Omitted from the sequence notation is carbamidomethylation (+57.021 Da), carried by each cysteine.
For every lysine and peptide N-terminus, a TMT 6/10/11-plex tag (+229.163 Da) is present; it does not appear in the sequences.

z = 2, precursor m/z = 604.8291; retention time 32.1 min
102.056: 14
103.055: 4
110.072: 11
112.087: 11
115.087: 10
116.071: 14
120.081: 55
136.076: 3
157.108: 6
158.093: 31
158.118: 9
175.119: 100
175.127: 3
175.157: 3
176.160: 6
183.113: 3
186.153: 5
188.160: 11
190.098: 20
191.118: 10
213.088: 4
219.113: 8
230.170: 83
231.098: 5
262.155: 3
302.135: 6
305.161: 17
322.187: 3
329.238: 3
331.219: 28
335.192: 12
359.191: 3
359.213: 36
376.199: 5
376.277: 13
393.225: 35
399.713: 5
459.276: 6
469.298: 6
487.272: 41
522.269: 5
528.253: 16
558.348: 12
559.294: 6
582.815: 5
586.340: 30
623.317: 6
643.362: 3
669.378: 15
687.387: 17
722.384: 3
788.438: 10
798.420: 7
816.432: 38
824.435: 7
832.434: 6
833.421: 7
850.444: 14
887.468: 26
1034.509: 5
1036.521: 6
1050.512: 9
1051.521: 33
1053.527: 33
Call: EQVTEAFR 99%
Elemental formula: C50[13C]4H86N13[15N]O17
Calculated monoisotopic mass: 1207.6400 Da
Error: +3.0 ppm
Cleavages seen: 7 of 7
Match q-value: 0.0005
Protein match: Kinase (Itpkb, B2RXC2)
Location: 830-837
Protein's organism: Mus musculus
Measured neutral mass: 1207.644 Da
Peak labels: 102.056 [imm. E], 112.087 [imm. R-NH3], 120.081 [imm. F], 157.108 [y1-H2O], 158.093 [y1-NH3], 175.119 [y1], 191.118 [int(AF-CO)], 213.088 [int(TE-H2O)], 219.113 [int(AF)], 230.170 [tag ion], 231.098 [int(TE)], 302.135 [int(TEA)], 305.161 [y2-NH3], 322.187 [y2], 331.219 [a1], 359.213 [b1], 376.199 [y3-NH3], 393.225 [y3], 459.276 [a2], 487.272 [b2], 522.269 [y4], 558.348 [a3], 586.340 [b3], 623.317 [y5], 669.378 [b4-H2O], 687.387 [b4], 722.384 [y6], 788.438 [a5], 798.420 [b5-H2O], 816.432 [b5], 832.434 [y7-H2O], 833.421 [y7-NH3], 850.444 [y7], 887.468 [b6]

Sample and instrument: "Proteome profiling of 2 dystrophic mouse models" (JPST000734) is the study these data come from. Organism(s): Mus musculus. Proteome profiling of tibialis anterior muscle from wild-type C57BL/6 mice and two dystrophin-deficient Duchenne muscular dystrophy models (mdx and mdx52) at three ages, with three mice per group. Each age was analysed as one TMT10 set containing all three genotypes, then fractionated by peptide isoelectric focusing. Conditions of this sample: strain: C57BL/6 background; material: tibialis anterior muscle; health: mixed: healthy and Duchenne muscular dystrophy models; multiplexed genotypes: wild type, mdx, mdx52 (3 mice each); fraction: IEF fraction 45. Protease: trypsin. The fragmentation method was HCD, and the measurements were made on Q Exactive.